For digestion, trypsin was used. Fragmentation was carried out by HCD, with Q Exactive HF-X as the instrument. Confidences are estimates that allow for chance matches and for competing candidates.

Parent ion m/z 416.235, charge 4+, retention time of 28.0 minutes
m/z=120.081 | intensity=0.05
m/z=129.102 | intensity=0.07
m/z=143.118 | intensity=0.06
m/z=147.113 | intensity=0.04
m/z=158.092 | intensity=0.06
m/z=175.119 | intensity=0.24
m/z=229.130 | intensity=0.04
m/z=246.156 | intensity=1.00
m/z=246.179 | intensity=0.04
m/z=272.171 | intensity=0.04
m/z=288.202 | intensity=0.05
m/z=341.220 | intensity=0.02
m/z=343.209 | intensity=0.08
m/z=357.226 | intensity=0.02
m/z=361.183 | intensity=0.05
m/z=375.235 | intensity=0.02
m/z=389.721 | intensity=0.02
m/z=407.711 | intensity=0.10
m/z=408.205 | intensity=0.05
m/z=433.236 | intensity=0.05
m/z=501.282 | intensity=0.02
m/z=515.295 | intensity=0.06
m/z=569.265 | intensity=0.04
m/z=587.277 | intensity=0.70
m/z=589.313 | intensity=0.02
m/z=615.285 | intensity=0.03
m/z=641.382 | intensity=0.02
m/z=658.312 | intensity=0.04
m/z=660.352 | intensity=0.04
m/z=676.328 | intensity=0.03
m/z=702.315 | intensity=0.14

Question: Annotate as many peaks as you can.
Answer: y1 at 175.119 | y2 at 246.156 | b3 at 343.209 | b7(2+) at 389.721 | b8(2+) at 433.236 | y1-NH3 at 158.092 | y2-NH3 at 229.130

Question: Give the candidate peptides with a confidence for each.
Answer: SRVGIQHSLVNQPAR, probability 99%

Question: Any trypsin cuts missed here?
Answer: 1 skipped, after R2.

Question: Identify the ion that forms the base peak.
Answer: The ion y2 gives the peak at m/z 246.156; it corresponds to the last 2 residues (AR), charge 1+.